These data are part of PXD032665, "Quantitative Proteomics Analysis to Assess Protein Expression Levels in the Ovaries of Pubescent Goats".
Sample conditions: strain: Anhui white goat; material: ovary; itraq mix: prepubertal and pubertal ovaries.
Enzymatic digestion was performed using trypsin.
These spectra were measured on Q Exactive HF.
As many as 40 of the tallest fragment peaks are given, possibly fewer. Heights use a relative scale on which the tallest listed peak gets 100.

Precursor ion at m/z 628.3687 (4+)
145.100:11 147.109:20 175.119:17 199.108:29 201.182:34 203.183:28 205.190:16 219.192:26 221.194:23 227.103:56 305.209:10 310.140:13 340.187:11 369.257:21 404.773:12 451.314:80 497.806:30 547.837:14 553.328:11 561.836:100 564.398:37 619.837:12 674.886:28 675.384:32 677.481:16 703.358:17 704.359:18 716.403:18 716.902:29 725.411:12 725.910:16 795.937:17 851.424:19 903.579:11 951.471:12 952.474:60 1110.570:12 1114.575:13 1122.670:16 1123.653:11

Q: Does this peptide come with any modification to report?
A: Yes, specifically an iTRAQ 8-plex tag on the N-terminus, an iTRAQ 8-plex tag on K1 and an iTRAQ 8-plex tag on K15.

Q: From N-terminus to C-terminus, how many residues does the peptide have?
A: The peptide is 15 residues long.

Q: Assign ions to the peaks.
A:
199.108 int. PE-CO
227.103 int. PE
305.209 cleaved tag
340.187 int. PEL
369.257 b1++
404.773 b2++
451.314 y1+
497.806 b4++
553.328 b5-NH3++
561.836 b5++
564.398 y2+
674.886 b7++
675.384 b7++ M+1
677.481 y3+
716.403 b8-H2O++
716.902 b8-NH3++
725.411 b8++
725.910 b8++ M+1
795.937 b10-NH3++
903.579 y5+
1122.670 b5+

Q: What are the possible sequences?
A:
  (itraq8)-K(itraq8)AGEQPETASPELLK(itraq8) - 99%